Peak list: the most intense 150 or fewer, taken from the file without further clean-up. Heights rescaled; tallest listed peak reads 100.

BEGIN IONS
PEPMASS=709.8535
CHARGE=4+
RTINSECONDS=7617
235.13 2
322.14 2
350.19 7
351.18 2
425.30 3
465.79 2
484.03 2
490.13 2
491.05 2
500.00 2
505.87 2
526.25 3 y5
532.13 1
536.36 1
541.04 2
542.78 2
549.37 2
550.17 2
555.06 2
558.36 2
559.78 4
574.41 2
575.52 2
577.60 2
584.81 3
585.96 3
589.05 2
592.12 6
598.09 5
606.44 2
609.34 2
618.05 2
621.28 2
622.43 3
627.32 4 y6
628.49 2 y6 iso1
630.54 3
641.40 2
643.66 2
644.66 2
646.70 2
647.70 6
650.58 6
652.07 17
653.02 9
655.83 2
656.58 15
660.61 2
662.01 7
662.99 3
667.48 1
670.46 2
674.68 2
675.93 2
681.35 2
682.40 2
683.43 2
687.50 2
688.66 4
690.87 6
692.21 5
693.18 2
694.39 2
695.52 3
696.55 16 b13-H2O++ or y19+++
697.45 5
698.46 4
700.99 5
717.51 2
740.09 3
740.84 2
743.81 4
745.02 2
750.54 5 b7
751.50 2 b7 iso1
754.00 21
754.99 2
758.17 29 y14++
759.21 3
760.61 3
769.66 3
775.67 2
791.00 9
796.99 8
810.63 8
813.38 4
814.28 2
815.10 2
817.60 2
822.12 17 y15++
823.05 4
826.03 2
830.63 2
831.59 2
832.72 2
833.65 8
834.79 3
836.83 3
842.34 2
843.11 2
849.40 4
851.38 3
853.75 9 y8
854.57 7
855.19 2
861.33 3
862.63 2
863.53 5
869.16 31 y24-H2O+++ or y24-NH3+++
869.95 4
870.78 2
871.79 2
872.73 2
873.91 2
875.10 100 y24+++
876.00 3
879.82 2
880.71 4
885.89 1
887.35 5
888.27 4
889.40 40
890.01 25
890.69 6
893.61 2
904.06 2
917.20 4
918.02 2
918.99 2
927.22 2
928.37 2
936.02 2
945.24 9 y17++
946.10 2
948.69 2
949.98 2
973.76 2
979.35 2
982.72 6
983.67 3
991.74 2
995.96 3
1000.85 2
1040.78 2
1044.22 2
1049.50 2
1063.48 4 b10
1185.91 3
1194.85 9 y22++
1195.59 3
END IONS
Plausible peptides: {"TLPHPGFPTDMQSQMMALLLTANGHK": 0.99}
Mods: none; Elemental formula: C124H198N34O36S3; Matched intensity: 32%; Backbone bonds with an ion: 10 of 25; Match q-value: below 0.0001; Protein: UDP-N-acetylglucosamine 1-carboxyvinyltransferase 1 (murA1, Q931H5); Taxon: Staphylococcus aureus; Residues the ladder does not order: T1-L2, P3-H4, P5-F7, P8-T9, S13-L18, A22-K26

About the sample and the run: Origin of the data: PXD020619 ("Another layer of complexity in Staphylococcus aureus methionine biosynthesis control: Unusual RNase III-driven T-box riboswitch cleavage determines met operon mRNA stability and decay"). The sample was sourced from Staphylococcus aureus subsp. aureus str. Newman. The sample: strain: Newman; material: cells; medium: chemically defined medium without methionine; treatment: methionine addition after methionine deprivation; dose: 10 mM methionine; time: 60 min after methionine addition; method: Orbitrap Elite, label-free. Enzymatic digestion was performed using trypsin. Fragmentation | CID. Fragment m/z values are accurate only to about 0.5.